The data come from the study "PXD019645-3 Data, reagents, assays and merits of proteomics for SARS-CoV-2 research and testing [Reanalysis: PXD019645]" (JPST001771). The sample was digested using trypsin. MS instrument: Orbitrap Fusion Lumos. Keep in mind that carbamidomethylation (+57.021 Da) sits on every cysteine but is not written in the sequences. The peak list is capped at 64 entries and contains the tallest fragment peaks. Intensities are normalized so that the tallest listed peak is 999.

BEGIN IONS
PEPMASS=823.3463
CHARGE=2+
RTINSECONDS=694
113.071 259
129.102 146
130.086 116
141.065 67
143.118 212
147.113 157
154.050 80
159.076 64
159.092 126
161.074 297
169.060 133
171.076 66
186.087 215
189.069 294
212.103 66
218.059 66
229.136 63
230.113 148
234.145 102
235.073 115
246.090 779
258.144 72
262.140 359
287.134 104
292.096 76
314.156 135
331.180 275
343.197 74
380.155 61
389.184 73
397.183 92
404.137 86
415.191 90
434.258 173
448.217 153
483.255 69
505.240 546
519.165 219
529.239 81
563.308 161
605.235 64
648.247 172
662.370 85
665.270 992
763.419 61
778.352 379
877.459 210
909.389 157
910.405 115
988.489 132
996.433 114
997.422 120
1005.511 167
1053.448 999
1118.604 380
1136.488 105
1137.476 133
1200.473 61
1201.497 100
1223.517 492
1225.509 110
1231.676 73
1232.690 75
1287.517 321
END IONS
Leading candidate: GMGLSM[+15.9949]GSMICGWDK
Confidence: secure, 99%
PTMs: oxidation on M6
Elemental formula: C67H108N18O22S4
Monoisotopic mass: 1644.6768 Da
Matched intensity: 62%
Bond coverage: 13 of 14
Observed mass: 1644.678 Da
Ion assignments: y1 147.113; y2 262.140; y3 448.217; y4 505.240; y5 665.270; y6 778.352; y7 909.389; y8 996.433; y9 1053.448; y10 1200.473; y11 1287.517; b2 189.069; b3 246.090; y1-18 129.102; y1-17 130.086; y5-17 648.247; y10-64 1136.488; y11-64 1223.517; a2 161.074; int. CG 218.059; int. SM[+15.9949] 235.073; int. GLS 258.144; int. SM[+15.9949]G 292.096; int. MGLS 389.184; int. CGW 404.137; int. CGWD 519.165; imm. W 159.092